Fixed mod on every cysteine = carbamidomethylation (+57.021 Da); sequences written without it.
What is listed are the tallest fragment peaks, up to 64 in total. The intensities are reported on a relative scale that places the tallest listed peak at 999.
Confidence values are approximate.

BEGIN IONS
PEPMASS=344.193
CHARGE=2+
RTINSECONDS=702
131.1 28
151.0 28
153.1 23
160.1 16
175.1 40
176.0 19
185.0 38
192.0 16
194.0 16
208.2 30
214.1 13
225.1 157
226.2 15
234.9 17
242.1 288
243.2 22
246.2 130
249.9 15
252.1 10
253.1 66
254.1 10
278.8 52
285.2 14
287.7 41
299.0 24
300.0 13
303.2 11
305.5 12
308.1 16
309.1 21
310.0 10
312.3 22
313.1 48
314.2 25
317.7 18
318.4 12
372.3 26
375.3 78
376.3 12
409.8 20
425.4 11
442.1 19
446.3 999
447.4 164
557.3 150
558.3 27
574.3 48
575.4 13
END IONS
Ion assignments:
y3: 375.3
y4: 446.3
y6: 574.3
y6^2: 287.7
b2: 185.0
b3: 242.1
b4: 313.1
y6-NH3: 557.3
b3-NH3: 225.1
y3 iso1: 376.3
y4 iso1: 447.4
y6-NH3 iso1: 558.3
y6 iso1: 575.4
Best candidate: LAGARAE
Chance of being right: 95%
Competing matches: nothing close
Modifications: none; Chemical formula: C28H50N10O10; Matched intensity: 71%; Organism: Homo sapiens; Specificity: one end was not made by the enzyme; Residues the ladder does not order: R5-E7

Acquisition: The material is from Homo sapiens. Pull-down from human plasma with the RAGE ectodomain, SDS-PAGE, in-gel reduction/alkylation, sequential trypsin then chymotrypsin digestion; nanoLC on a C18 PepMap column, LTQ-Orbitrap XL, positive ESI, DDA with top-9 CID. Protein cleavage by chymotrypsin. Fragmentation used: CID. Fragment m/z values are accurate only to about 0.5.